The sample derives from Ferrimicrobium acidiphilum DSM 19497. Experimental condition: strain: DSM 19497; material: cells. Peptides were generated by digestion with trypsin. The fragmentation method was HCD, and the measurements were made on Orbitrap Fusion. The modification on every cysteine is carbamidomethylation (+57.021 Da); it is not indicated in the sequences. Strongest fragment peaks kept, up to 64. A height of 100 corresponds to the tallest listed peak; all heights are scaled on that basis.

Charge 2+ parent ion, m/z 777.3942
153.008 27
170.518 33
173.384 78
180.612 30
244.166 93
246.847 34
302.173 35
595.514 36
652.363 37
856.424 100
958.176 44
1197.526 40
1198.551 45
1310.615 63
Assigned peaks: 244.166 = y2; 856.424 = b8; 1197.526 = b11; 1310.615 = b12
Candidate: TSRPDAIDPDEIPK - weak